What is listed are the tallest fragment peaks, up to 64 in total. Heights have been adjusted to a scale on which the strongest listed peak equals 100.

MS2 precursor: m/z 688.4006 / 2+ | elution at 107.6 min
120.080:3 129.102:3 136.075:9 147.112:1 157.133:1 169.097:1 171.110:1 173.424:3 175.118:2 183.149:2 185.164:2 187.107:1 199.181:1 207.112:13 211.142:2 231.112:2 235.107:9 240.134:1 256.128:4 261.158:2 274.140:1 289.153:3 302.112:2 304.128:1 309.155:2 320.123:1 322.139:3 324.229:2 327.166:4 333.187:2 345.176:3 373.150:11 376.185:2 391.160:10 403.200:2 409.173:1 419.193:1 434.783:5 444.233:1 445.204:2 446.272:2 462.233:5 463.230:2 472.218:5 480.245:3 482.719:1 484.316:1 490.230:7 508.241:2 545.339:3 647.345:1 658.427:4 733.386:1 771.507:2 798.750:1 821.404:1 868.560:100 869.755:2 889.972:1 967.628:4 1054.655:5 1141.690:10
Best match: AYSSVPIIVISAR
Reliability: 99%
Could also be: nothing close
Modifications: none; Chemical formula: C63H106N16O18; Monoisotopic mass: 1374.7871 Da; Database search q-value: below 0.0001; Protein's organism: Enterocloster hominis
Annotated peaks:
- Y immonium, 136.075
- int(SV-H2O), 169.097
- y1, 175.118
- int(PI-CO), 183.149
- int(SV), 187.107
- a2, 207.112
- int(PI), 211.142
- b2, 235.107
- int(SSV-H2O), 256.128
- int(SSV), 274.140
- b3-H2O, 304.128
- b3, 322.139
- int(PII), 324.229
- y3, 333.187
- b4-H2O, 391.160
- b4, 409.173
- y8²⁺, 434.783
- y4, 446.272
- a5, 480.245
- y9²⁺, 484.316
- b5-H2O, 490.230
- b5, 508.241
- y5, 545.339
- y6, 658.427
- y7, 771.507
- y8, 868.560
- y9, 967.628
- y10, 1054.655
- y11, 1141.690

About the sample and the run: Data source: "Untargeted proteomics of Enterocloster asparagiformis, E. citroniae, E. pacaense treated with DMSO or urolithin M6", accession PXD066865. The peptides come from proteins digested with trypsin. Analysis was carried out on Orbitrap Fusion.